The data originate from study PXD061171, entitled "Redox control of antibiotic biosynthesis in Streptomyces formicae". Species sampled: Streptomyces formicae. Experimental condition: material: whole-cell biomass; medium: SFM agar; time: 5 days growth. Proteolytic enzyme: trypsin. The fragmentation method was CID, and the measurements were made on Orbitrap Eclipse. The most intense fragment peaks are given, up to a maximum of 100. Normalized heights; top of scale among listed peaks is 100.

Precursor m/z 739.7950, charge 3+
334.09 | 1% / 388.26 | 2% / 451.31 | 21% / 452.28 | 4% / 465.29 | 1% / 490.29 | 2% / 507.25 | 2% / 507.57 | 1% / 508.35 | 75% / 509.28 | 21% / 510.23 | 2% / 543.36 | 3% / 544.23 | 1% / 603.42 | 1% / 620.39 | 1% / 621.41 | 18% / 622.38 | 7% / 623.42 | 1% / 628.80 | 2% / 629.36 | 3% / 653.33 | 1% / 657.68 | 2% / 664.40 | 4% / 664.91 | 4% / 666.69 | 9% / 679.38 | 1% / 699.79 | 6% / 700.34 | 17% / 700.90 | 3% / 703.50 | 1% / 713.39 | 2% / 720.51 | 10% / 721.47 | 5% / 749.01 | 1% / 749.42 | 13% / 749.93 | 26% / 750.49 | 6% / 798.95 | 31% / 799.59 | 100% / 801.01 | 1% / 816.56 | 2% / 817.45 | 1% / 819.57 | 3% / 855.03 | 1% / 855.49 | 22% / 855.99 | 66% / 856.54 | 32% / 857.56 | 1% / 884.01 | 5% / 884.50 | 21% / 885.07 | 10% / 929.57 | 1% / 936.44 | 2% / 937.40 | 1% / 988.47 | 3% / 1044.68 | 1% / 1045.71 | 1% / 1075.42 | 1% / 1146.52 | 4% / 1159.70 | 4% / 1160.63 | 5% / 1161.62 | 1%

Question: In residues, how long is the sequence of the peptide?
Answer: It contains 16 residues.

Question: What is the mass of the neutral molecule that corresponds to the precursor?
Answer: 2216.363 Da, obtained as 3 × (m/z − 1.00728).

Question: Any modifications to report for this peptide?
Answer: Yes. To report: a TMTpro tag on the N-terminus and a TMTpro tag on K16.

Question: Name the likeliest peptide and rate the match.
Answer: (+304.21)-LTALLLDDPAAVVLGK(+304.21)
Estimated confidence: 0.99

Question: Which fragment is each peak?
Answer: 451.31 is y1, 508.35 is y2, 603.42 is y3-H2O, 621.41 is y3, 703.50 is b4, 720.51 is y4, 816.56 is b5, 819.57 is y5, 1044.68 is b7, 1159.70 is b8